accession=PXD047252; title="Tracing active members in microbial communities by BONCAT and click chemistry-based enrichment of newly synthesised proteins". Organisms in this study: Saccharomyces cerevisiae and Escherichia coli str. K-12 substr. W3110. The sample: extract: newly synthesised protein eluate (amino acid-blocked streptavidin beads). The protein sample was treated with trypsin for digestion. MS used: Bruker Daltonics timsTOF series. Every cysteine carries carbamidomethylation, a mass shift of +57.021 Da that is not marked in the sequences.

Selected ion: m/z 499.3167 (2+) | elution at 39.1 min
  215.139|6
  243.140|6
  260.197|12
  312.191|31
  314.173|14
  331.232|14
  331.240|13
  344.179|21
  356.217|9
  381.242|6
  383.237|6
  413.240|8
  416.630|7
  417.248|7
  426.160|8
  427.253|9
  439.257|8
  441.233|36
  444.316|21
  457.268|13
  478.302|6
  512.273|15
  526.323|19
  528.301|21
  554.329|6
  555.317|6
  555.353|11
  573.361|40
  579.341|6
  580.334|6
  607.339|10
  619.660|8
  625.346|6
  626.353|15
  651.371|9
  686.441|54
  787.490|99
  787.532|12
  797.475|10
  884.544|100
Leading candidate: LPTIELALK
Assignment confidence: 99%
Alternatives: nothing close
Modifications: none
Chemical formula: C47H84N10O13
Monoisotopic mass: 996.6219 Da
Precursor mass error: -3.1 ppm
Share of listed intensity explained: 68%
Backbone bonds with an ion: 7 of 8
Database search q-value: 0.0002
Protein match: Phosphoglycerate kinase (pgk, Q8XD03)
Position in protein: 41-49
Protein's organism: Escherichia coli
Precursor neutral mass: 996.619 Da
Explained peaks:
215.139 → TI internal
260.197 → y2
312.191 → b3
314.173 → ELA internal
331.232 → y3
344.179 → TIE internal
356.217 → IEL internal
427.253 → IELA internal
441.233 → PTIE internal
444.316 → y4
457.268 → TIEL internal
555.353 → y5-H2O
573.361 → y5
686.441 → y6
787.490 → y7
884.544 → y8